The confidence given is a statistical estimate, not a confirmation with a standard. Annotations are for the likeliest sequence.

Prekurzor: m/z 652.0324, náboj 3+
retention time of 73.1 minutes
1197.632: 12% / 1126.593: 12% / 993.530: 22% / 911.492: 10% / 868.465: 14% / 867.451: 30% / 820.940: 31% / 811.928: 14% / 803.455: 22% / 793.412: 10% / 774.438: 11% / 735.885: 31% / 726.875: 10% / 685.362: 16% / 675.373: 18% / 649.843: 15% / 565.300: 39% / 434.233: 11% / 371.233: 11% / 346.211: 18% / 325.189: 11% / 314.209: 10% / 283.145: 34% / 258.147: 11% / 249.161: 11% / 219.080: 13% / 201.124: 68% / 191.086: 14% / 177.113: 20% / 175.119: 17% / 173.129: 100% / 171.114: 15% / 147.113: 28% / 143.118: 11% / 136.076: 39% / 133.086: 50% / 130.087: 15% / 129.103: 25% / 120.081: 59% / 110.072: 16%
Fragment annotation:
173.129 → a2
201.124 → b2
820.940 → y16^2
735.885 → y14^2
147.113 → y1
129.103 → y1-H2O
346.211 → y3
675.373 → y6
110.072 → H immonium
685.362 → y13^2
171.114 → internal-IG
649.843 → y12^2
130.087 → y1-NH3
811.928 → y16-H2O^2
1197.632 → y11
1126.593 → y10
143.118 → internal-IG-CO
371.233 → b4
258.147 → y2-NH3
774.438 → y7
314.209 → b3
726.875 → y14-H2O^2
911.492 → y8
Call: SLIGLTATATNHVLTDAQK, very strong, 99%
PTMs: none
Elemental formula: C84H144N24O29
Precursor error: +11.4 ppm
Explained intensity: 55%
Bonds covered: 13 of 18
Cleavage: one end was not made by the enzyme

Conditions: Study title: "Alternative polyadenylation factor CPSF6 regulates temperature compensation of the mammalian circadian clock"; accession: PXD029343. Derived from Homo sapiens. Sample conditions: strain: U-2 OS; material: cells. The proteins had been digested by trypsin. Instrument: Q Exactive HF, HCD.